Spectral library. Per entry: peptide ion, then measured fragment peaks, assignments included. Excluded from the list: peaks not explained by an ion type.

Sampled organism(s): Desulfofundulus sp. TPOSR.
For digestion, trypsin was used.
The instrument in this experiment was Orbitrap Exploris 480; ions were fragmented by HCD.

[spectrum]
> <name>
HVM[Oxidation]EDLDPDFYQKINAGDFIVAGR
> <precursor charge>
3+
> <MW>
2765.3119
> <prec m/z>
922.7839
	101.071		12 <imm(Q)>
	110.072		46 <imm(H)>
	120.081		50 <imm(F)>
	136.076		39 <imm(Y)>
	175.121		15 <y1>
	209.141		51 <a2>
	213.089		13 <DP internal>
	237.136		71 <b2>
	292.133		13 <YQ internal>
	303.180		17 <y3>
	384.173		8 <b3>
	402.249		19 <y4>
	515.332		7 <y5>
	628.246		18 <b5>
	630.860		14 <y12++>
	662.405		27 <y6>
	694.900		7 <y13++>
	741.324		13 <b6>
	776.420		15 <y14++>
	792.362		18 <b7-CH4SO>
	834.453		46 <y8>
	838.343		8 <b7-H2O>
	849.955		11 <y15++>
	850.461		21 <y15++ isotope>
	856.354		85 <b7>
	865.907		9 <b14-NH3++>
	905.494		48 <y9>
	917.125		8 <parent-NH3+++>
	917.453		22 <parent-NH3+++ isotope>
	956.001		26 <y17++>
	1019.531		100 <y10>
	1068.420		34 <b9>
	1132.618		71 <y11>
	1215.488		28 <b10>
	1260.716		26 <y12>
	1261.716		29 <y12 isotope>
	1378.581		9 <b11>
	1388.781		12 <y13>
Posterior probability: 99%

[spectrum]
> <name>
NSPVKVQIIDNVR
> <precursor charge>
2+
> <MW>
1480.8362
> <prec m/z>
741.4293
	129.114		2 <imm(R)>
	169.134		11 <PV-CO internal>
	174.087		10 <a2>
	175.120		15 <y1>
	184.074		2 <b2-H2O>
	185.094		3 <SP internal>
	197.129		13 <PV internal>
	202.082		13 <b2>
	228.172		2 <VK internal>
	281.127		6 <b3-H2O>
	282.110		3 <b3-NH3>
	299.135		12 <b3>
	325.224		22 <PVK internal>
	355.236		3 <QII internal>
	370.212		4 <a4>
	371.207		3 <y3-NH3>
	381.180		5 <b4-NH3>
	388.232		20 <y3>
	398.205		11 <b4>
	424.294		8 <PVKV internal>
	503.257		11 <y4>
	508.289		2 <b5-H2O>
	509.275		2 <b5-NH3>
	526.301		5 <b5>
	542.829		32 <y9++>
	552.354		5 <PVKVQ internal>
	592.364		6 <y10++>
	607.359		7 <b6-H2O>
	608.346		5 <b6-NH3>
	616.343		18 <y5>
	625.370		16 <b6>
	632.381		4 <y11-NH3++>
	640.890		100 <y11++>
	665.433		4 <PVKVQI internal>
	684.411		17 <y12++>
	729.430		24 <y6>
	732.425		27 <parent-H2O++>
	732.919		48 <parent-NH3++>
	839.478		6 <y7-H2O>
	840.466		7 <y7-NH3>
	857.487		64 <y7>
	866.513		4 <b8>
	956.555		81 <y8>
	1084.649		40 <y9>
	1094.632		7 <b10>
	1183.725		10 <y10>
	1280.779		21 <y11>
Posterior probability: 99%

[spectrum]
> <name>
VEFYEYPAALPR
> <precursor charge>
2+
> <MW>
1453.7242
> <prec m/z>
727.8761
	102.055		3 <imm(E)>
	120.081		24 <imm(F)>
	136.076		24 <imm(Y)>
	158.094		3 <y1-NH3>
	175.120		8 <y1>
	201.124		29 <a2>
	229.119		61 <b2>
	240.136		3 <PAA internal>
	255.147		3 <y2-NH3>
	272.172		21 <y2>
	277.121		3 <EF internal>
	283.145		22 <FY-CO internal>
	293.115		9 <YE internal>
	311.141		11 <FY internal>
	376.188		17 <b3>
	385.258		5 <y3>
	422.172		3 <EFY-H2O internal>
	440.182		18 <EFY internal>
	456.177		5 <YEY internal>
	511.257		4 <a4>
	527.338		5 <y5>
	539.247		3 <b4>
	569.225		5 <EFYE internal>
	624.385		100 <y6>
	668.300		4 <b5>
	787.451		60 <y7>
	898.477		4 <y8-H2O>
	916.492		54 <y8>
	1079.555		41 <y9>
	1226.631		38 <y10>
Posterior probability: 99%

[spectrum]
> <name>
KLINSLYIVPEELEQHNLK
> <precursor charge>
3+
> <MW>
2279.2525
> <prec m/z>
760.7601
	102.056		7 <imm(E)>
	110.072		8 <imm(H)>
	129.103		42 <y1-H2O>
	136.076		26 <imm(Y)>
	147.114		8 <y1>
	173.130		4 <SL-CO internal>
	199.109		11 <PE-CO internal>
	201.124		4 <SL internal>
	213.161		5 <IV internal>
	227.104		16 <PE internal>
	242.187		4 <b2>
	356.148		12 <PEE internal>
	374.241		8 <y3>
	494.271		5 <y4-NH3>
	511.301		9 <y4>
	609.810		7 <y10-H2O++>
	610.311		7 <y10-H2O++ isotope>
	618.817		80 <y10++>
	639.355		9 <y5>
	669.428		14 <b6>
	768.409		13 <y6>
	815.461		6 <b7-NH3>
	832.495		42 <b7>
	881.490		12 <y7>
	945.581		41 <b8>
	946.577		46 <b8 isotope>
	1010.537		14 <y8>
	1139.574		11 <y9>
	1218.622		6 <y10-H2O>
	1219.599		9 <y10-NH3>
	1236.628		100 <y10>
	1335.687		9 <y11>
Posterior probability: 99%

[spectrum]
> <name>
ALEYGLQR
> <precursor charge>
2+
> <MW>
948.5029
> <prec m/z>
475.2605
	102.055		7 <imm(E)>
	136.076		5 <imm(Y)>
	143.118		5 <GL-CO internal>
	157.134		76 <a2>
	158.092		2 <y1-NH3>
	171.113		2 <GL internal>
	175.120		20 <y1>
	185.129		42 <b2>
	214.155		2 <LQ-CO internal>
	215.139		4 <LE-CO internal>
	242.150		2 <LQ internal>
	243.134		5 <LE internal>
	286.150		5 <y2-NH3>
	299.173		2 <GLQ internal>
	303.178		11 <y2>
	314.174		8 <b3>
	318.678		2 <y5++>
	416.261		5 <y3>
	456.257		3 <y4-NH3>
	473.285		43 <y4>
	619.324		3 <y5-NH3>
	636.349		73 <y5>
	747.380		10 <y6-H2O>
	748.363		4 <y6-NH3>
	765.392		100 <y6>
	878.472		4 <y7>
Posterior probability: 99%